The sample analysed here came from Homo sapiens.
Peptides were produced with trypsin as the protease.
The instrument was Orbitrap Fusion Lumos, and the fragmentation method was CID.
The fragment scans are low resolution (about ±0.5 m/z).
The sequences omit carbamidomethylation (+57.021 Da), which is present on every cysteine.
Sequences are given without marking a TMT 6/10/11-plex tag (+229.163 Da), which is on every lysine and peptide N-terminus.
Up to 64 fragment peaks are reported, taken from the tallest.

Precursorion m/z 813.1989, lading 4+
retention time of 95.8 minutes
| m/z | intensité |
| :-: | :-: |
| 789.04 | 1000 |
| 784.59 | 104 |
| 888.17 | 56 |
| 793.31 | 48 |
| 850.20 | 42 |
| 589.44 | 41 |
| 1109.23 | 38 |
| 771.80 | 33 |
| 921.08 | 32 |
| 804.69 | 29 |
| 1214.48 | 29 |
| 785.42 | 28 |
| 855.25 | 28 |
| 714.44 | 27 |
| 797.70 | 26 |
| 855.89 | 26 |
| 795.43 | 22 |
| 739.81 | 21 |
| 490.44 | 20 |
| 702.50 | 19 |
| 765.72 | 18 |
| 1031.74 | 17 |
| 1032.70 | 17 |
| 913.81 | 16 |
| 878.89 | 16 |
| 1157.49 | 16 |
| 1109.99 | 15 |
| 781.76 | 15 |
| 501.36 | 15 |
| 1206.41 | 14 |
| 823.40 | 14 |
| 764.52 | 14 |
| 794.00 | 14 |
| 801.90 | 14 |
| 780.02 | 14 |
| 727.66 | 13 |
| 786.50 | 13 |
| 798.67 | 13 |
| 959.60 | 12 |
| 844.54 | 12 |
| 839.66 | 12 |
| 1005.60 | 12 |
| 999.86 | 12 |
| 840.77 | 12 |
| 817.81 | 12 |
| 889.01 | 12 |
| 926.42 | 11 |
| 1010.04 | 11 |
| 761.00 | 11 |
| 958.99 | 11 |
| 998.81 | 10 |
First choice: KPSGLNGEASKS[Phospho]QEMVHLVNK
Confidence in the match: 0.55
Runners-up: KPSGLNGEAS[Phospho]KSQEMVHLVNK (prob. 0.25); KPS[Phospho]GLNGEASKSQEMVHLVNK (prob. 0.10)
The peaks do not settle the modification site.
From protein: CD44 antigen (CD44, P16070) | Protein's organism: Homo sapiens | Measured neutral mass: 3248.766 Da
Ions assigned for the first candidate:
* 490.44 = y2
* 589.44 = y3
* 789.04 = precursor-H3PO4++++